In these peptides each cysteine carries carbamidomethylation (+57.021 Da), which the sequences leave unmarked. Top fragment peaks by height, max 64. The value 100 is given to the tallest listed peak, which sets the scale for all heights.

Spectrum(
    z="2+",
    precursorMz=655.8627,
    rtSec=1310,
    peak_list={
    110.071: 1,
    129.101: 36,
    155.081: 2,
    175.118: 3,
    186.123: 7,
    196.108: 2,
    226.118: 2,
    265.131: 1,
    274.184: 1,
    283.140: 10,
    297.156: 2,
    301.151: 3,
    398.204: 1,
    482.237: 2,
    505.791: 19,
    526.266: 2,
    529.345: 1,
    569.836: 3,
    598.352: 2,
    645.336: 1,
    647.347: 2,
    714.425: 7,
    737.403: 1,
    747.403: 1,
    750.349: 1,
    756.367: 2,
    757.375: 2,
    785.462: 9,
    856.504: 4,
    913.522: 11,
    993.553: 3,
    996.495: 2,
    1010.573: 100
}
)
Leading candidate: DGKPGAAGQALAVR
Certainty: confident
Chemical formula: C55H95N19O18
Calculated monoisotopic mass: 1309.7102 Da
Precursor error: +0.5 ppm
Bond coverage: 10 of 13
Protein's organism: Toxoplasma gondii
Precursor neutral mass: 1309.711 Da
Fragment matches:
- 175.118: y1
- 274.184: y2
- 529.345: y5
- 714.425: y7
- 785.462: y8
- 856.504: y9
- 913.522: y10
- 1010.573: y11
- 505.791: y11(2+)
- 569.836: y12(2+)
- 598.352: y13(2+)
- 301.151: b3
- 398.204: b4
- 526.266: b6
- 993.553: y11-NH3
- 283.140: b3-H2O
- 647.347: parent-NH3(2+)
- 155.081: int(PG)
- 186.123: int(GK)
- 226.118: int(PGA)
- 297.156: int(PGAA)
- 482.237: int(PGAAGQ)

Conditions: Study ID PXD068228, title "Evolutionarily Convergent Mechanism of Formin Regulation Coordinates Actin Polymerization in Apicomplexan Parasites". Sample organism: Toxoplasma gondii ME49. Digested with trypsin. Instrument of acquisition: Orbitrap Eclipse.